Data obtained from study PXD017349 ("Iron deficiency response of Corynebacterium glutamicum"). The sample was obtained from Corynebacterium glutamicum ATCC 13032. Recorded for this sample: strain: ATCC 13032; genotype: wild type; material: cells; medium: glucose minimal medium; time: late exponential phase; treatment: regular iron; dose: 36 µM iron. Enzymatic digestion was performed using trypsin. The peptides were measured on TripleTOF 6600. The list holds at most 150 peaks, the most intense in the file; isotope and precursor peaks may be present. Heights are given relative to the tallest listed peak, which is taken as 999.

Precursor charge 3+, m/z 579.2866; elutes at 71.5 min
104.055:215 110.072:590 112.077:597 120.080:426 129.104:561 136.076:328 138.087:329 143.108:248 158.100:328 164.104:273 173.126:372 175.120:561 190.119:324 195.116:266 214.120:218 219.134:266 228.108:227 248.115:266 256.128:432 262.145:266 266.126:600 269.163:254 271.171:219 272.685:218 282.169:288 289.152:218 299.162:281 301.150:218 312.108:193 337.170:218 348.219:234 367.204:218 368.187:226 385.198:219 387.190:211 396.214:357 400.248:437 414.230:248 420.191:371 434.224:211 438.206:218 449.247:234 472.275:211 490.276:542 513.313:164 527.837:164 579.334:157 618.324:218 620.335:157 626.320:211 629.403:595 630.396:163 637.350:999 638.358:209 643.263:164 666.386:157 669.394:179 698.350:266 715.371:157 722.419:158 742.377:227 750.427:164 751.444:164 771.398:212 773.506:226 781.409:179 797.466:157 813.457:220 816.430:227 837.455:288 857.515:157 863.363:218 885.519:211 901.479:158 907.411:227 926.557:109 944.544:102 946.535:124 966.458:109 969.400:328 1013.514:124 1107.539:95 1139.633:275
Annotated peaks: 637.350 y5, 266.126 b2, 110.072 imm H, 175.120 y1, 490.276 y4, 120.080 imm F, 420.191 b4-H2O, 969.400 b10-NH3, 837.455 y7, 248.115 b2-H2O, 271.171 y2-NH3, 301.150 internal QAT, 367.204 y6-NH3 2+, 438.206 b4, 104.055 imm M, 638.358 y5 isotope, 750.427 y6
Candidate: HQATTSSGESIFAMLR [90%]
Modifications: none
Formula: C73H118N22O25S
Calculated mass: 1734.8359 Da
Precursor mass error: +1.2 ppm
Share of listed intensity explained: 29%
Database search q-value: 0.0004
Taxon: Corynebacterium glutamicum
Neutral mass: 1734.838 Da
Order not fixed by the main ion series: H1-Q2, A3-T4, T5-E9, A13-L15